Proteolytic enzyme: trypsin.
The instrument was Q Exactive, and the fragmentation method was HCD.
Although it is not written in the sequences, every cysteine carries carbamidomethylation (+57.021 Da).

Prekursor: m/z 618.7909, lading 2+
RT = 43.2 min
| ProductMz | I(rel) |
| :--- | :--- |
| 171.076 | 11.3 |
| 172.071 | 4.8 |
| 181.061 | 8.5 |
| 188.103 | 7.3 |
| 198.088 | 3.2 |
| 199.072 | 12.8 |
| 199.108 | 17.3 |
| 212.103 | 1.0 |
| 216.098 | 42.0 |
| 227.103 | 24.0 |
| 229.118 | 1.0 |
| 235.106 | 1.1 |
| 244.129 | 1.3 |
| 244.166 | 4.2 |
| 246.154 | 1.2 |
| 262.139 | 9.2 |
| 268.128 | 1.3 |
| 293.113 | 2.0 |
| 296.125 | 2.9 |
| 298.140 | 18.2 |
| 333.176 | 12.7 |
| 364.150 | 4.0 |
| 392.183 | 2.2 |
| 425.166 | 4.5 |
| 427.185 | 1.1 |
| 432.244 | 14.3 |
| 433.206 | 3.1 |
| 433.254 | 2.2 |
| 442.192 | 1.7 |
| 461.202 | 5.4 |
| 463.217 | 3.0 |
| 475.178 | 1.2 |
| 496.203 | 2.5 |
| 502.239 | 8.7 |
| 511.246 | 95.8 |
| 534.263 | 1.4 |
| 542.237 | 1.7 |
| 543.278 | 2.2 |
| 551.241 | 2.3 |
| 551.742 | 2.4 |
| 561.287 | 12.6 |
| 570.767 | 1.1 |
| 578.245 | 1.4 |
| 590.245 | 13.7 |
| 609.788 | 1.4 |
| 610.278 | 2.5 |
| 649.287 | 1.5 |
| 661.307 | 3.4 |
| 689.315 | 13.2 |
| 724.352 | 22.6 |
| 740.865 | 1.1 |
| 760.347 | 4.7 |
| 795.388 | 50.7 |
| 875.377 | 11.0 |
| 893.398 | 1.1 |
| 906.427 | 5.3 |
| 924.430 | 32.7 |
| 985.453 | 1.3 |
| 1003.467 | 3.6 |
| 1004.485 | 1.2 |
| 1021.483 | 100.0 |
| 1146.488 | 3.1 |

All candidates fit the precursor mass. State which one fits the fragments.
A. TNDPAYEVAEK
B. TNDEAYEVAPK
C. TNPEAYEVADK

(C)
Ion types: b and y; matched: 3 for A, 4 for B and 11 for C.

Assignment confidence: very strong, 99%
Fragment annotation:
1021.483 y9
511.246 y9^2
795.388 y7
216.098 b2
924.430 y8
227.103 int(PE)
724.352 y6
298.140 int(PEA)
199.108 int(PE-28)
432.244 y4
590.245 int(PEAYE)
689.315 int(PEAYEV)
199.072 b2-17
333.176 y3
561.287 y5
262.139 y2
502.239 y9-18^2
188.103 a2
461.202 int(PEAY)
906.427 y8-18
425.166 b4-17
364.150 int(EAY)
1003.467 y9-18
198.088 b2-18
463.217 int(AYEV)
296.125 b3-17
496.203 b5-17
610.278 precursor-17^2
392.183 int(YEV)
543.278 y5-18
293.113 int(YE)
442.192 b4
609.788 precursor-18^2
244.129 y2-18
235.106 int(AY)
212.103 int(NP)
229.118 int(EV)